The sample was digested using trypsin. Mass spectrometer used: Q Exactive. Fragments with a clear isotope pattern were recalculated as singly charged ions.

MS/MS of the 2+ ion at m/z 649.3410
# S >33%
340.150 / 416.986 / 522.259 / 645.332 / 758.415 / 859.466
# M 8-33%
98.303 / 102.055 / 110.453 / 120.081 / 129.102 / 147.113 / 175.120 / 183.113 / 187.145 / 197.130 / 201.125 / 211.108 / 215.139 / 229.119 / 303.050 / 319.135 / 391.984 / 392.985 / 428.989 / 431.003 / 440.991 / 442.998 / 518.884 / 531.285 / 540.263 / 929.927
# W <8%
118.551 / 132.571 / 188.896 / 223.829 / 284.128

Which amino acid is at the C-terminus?
R, arginine.

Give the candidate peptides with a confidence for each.
[-17.0265]-QVEVTINGIGER [very high, 99%]

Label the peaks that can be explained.
imm(E) 102.06, y1 175.12, a2 183.11, int. TI-CO 187.15, int. TI-H2O 197.13, int. VT 201.13, b2 211.11, int. TI 215.14, int. VE 229.12, b3 340.15, b5-H2O 522.26, y5 531.29, b5 540.26, y6 645.33, y7 758.42, y8 859.47

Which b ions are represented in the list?
b2, b3 and b5.